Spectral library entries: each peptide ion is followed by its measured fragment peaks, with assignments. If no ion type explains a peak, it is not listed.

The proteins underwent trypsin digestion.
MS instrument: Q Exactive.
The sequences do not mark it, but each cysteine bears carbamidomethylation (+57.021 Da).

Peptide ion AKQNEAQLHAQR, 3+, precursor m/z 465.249
```
(101.071 177) = Q immonium
(102.055 57) = E immonium
(110.072 271) = H immonium
(112.087 28) = R-NH3 immonium
(175.119 325) = y1
(182.129 36) = b2-H2O
(183.114 204) = b2-NH3
(200.137 96) = b2
(256.141 246) = y4²⁺
(303.178 69) = y2
(328.199 57) = b3
(374.215 599) = y3
(412.230 57) = y7²⁺
(443.190 39) = int(QNEA)
(476.751 51) = y8²⁺
(494.250 79) = y4-NH3
(511.274 1000) = y4
(588.799 275) = y10-H2O²⁺
(597.800 60) = y10²⁺
(624.359 511) = y5
(625.298 50) = b6-NH3
(735.392 115) = y6-NH3
(752.417 433) = y6
(806.432 52) = y7-NH3
(823.451 413) = y7
(952.497 133) = y8
(1066.537 84) = y9
(1177.572 544) = y10-NH3
```
Assignment confidence: firm

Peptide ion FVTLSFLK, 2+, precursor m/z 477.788
```
(120.081 1000) = F immonium
(129.102 100) = y1-H2O
(130.087 20) = y1-NH3
(147.113 92) = y1
(173.129 192) = int(VT-CO)
(187.144 64) = int(TL-CO)
(201.124 43) = int(VT)
(207.113 29) = int(SF-CO)
(215.139 45) = int(TL)
(219.150 305) = a2
(235.108 54) = int(SF)
(247.144 43) = b2
(260.197 71) = y2
(407.265 51) = y3
(449.242 26) = int(TLSF)
(494.294 67) = y4
(708.430 38) = y6
```
Assignment confidence: firm

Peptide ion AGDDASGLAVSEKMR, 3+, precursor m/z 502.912
```
(129.066 105) = b2
(175.119 101) = y1
(240.134 36) = int(SGL-H2O)
(244.093 46) = b3
(258.145 121) = int(SGL)
(288.083 76) = int(GDD)
(306.159 40) = y2
(329.183 64) = int(ASGL)
(345.178 30) = int(SEK)
(359.120 27) = b4
(410.721 42) = y7²⁺
(416.241 107) = y3-H2O
(434.252 1000) = y3
(563.298 47) = y4
(650.330 463) = y5
(749.398 355) = y6
(820.435 574) = y7
(933.524 110) = y8
(990.540 270) = y9
(1077.573 298) = y10
(1148.604 55) = y11
```
Assignment confidence: firm

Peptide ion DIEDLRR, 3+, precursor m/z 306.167
```
(102.054 68) = E immonium
(112.088 94) = R-NH3 immonium
(158.093 21) = y1-NH3
(166.114 17) = y2²⁺
(175.119 332) = y1
(201.124 668) = a2
(229.118 15) = b2
(270.193 16) = int(LR)
(271.654 21) = y4-NH3²⁺
(314.195 131) = y2-NH3
(427.278 197) = y3-NH3
(444.305 1000) = y3
(514.262 22) = int(EDLR)
(542.305 43) = y4-NH3
(559.332 168) = y4
(670.363 368) = y5-H2O
(688.375 676) = y5
(801.454 45) = y6
```
Assignment confidence: firm